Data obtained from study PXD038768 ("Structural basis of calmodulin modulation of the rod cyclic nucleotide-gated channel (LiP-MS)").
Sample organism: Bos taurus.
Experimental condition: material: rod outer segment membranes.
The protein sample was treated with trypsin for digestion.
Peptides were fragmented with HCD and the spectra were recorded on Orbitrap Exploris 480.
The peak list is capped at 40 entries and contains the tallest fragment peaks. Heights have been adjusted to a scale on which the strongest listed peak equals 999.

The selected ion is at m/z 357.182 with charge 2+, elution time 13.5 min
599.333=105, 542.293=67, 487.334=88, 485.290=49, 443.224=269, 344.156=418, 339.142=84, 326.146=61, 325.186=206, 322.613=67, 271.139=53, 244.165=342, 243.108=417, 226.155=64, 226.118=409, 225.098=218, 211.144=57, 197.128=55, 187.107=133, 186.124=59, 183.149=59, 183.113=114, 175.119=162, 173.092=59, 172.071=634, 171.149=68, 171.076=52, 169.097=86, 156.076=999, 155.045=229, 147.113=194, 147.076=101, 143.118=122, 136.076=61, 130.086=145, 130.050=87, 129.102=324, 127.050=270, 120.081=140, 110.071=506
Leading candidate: GNVVTSH
Confidence in the match: high
Molecular formula: C29H48N10O11; Monoisotopic mass: 712.3504 Da; Cleavages seen: 5 of 6; Protein: 5'-nucleotidase (NT5E, Q05927); Protein positions: 298-304; Species: Bos taurus; Order taken from the database: G1-N2
Peak identities: 156.08 = y1 | 172.07 = b2 | 110.07 = imm H | 344.16 = y3 | 243.11 = y2 | 443.22 = y4 | 155.05 = b2-NH3 | 225.10 = y2-H2O | 542.29 = y5 | 326.15 = y3-H2O | 271.14 = b3